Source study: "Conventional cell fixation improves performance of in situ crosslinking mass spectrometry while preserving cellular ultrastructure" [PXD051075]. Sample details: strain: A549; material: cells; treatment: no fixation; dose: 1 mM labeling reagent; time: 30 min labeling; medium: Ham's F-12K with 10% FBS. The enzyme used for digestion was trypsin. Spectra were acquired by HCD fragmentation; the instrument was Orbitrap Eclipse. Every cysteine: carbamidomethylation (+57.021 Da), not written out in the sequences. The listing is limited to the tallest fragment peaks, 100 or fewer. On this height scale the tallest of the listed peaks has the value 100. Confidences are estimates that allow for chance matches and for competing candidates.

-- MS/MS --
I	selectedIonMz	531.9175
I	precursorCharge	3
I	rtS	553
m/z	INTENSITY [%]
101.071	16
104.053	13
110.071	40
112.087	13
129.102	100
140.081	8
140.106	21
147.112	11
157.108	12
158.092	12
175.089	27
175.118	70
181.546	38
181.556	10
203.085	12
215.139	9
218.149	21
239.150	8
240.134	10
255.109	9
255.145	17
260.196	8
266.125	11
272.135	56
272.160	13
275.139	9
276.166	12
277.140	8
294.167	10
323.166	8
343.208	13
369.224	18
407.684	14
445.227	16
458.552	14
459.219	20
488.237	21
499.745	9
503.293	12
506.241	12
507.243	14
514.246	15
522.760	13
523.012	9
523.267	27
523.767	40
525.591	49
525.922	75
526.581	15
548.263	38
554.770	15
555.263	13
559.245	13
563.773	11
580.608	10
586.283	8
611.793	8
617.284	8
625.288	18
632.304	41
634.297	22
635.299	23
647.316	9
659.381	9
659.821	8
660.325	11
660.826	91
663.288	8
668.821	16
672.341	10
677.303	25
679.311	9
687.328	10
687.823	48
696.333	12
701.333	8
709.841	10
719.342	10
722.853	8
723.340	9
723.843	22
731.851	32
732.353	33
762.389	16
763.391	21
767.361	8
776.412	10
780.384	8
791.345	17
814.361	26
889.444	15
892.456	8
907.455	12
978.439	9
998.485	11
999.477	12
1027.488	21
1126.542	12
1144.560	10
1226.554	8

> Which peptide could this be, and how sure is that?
{"MAQHQK[Propionyl]HENQMR": 0.90}

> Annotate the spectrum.
immonium Q 101.071
immonium M 104.053
immonium H 110.071
immonium R-NH3 112.087
y1-H2O 157.108
y1-NH3 158.092
a2 175.089
y1 175.118
b2 203.085
y6(2+) 407.684
b7(2+) 459.219
y11(3+) 488.237
y7(2+) 499.745
y4 548.263
y8-H2O(2+) 554.770
y8-NH3(2+) 555.263
y8(2+) 563.773
y9(2+) 632.304
y5 677.303
y10-H2O(2+) 687.328
y10-NH3(2+) 687.823
y10(2+) 696.333
y11-H2O(2+) 722.853
y11-NH3(2+) 723.340
y11(2+) 731.851
y11(2+) isotope 732.353
b6 780.384
y6 814.361
y7 998.485
y8 1126.542